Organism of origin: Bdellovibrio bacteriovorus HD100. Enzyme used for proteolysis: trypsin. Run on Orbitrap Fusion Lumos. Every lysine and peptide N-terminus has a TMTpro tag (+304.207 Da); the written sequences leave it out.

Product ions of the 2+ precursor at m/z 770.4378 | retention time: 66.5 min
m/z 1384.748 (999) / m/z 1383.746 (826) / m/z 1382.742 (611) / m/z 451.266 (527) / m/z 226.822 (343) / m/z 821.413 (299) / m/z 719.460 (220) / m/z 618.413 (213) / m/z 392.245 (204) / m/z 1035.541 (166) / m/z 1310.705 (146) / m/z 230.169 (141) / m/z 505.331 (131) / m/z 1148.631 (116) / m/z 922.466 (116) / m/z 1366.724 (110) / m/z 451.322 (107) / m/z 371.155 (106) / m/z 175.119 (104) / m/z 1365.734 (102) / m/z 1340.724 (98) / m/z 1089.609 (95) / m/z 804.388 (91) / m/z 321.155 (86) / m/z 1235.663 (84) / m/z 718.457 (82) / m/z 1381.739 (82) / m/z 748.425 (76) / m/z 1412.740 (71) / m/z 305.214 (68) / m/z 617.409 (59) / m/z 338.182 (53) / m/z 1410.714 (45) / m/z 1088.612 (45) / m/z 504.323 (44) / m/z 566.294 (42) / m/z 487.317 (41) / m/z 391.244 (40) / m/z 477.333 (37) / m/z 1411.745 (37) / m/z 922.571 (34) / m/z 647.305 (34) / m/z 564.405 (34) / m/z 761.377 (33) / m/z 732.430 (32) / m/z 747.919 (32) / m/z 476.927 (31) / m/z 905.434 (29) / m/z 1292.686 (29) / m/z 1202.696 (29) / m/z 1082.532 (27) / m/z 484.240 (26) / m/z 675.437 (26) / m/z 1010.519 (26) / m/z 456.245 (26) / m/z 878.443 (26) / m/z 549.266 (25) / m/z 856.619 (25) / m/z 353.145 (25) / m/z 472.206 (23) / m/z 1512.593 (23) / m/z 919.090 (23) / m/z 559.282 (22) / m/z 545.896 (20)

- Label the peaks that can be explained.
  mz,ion
451.266,y3
821.413,y7
719.460,b4
618.413,b3
392.245,b1
1035.541,y9
505.331,b2
1148.631,y10
922.466,y8
371.155,internal-PGTD
175.119,y1
1089.609,b8
804.388,y7-NH3
321.155,y2-NH3
305.214,tag ion
338.182,y2
566.294,y4
487.317,b2-H2O
477.333,a2
647.305,internal-PGTDIY
905.434,y8-NH3
1202.696,b9
484.240,internal-PGTDI
549.266,y4-NH3

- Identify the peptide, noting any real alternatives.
    SILTPGTDIYR [99%]

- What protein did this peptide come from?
  YkuD domain-containing protein (Bd1176, Q6MNR2), residues 321 to 331.

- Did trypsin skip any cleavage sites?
  It has none.

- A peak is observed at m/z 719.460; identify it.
  m/z 719.460 is due to b4, that is, the first 4 residues (SILT), charge 1+.

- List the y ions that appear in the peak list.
  y1, y2, y3, y4, y7, y8, y9 and y10.